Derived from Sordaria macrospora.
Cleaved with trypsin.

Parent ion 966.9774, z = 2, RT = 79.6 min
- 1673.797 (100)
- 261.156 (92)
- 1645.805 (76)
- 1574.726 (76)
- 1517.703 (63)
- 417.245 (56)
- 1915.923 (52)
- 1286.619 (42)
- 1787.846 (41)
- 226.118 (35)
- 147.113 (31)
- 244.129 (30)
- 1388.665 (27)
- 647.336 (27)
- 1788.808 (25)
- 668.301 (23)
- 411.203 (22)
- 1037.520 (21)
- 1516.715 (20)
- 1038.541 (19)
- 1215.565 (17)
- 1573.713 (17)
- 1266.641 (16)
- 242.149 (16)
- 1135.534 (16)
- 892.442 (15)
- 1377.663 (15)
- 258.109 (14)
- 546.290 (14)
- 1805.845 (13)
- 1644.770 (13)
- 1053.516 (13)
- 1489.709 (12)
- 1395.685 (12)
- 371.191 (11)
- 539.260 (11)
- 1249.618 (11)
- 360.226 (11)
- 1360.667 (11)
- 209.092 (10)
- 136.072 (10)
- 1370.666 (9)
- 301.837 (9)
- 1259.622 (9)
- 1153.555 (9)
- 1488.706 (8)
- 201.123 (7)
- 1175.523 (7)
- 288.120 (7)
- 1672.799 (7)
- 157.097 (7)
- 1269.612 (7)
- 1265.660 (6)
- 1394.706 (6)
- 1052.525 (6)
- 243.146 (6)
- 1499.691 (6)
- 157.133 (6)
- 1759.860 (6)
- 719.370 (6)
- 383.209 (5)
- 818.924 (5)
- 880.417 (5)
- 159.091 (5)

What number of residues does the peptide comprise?
Peptide length = 16 residues.

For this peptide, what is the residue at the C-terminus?
K, that is, lysine.

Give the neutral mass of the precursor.
The value is 1931.940 Da, the product of (m/z − 1.00728) and 2.

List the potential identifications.
[Gln->pyro-Glu]-QWLQEIDRYATEGVNK (0.99)

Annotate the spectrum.
147.113: y1, 159.091: imm(W), 243.146: y2-H2O, 244.129: y2-NH3, 261.156: y2, 288.120: TEG internal, 360.226: y3, 371.191: LQE internal, 383.209: a3, 411.203: b3, 417.245: y4, 539.260: b4, 546.290: y5, 647.336: y6, 668.301: b5, 1037.520: y9, 1052.525: b8, 1135.534: y10-NH3, 1215.565: b9, 1265.660: y11, 1269.612: b10-NH3, 1286.619: b10, 1377.663: y12-NH3, 1394.706: y12, 1488.706: a12, 1489.709: a12 13C, 1499.691: b12-NH3, 1516.715: b12, 1573.713: b13, 1672.799: b14

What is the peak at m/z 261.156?
The ion y2 accounts for m/z 261.156: the last 2 residues (NK), charge 1+.

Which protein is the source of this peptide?
GTP-binding protein ypt1 (SMACR_12708, A0A8S8ZJM3), residues 9 to 24.

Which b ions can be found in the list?
b3, b4, b5, b8, b9, b10, b12, b13 and b14.

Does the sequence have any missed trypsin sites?
1 found, after R8.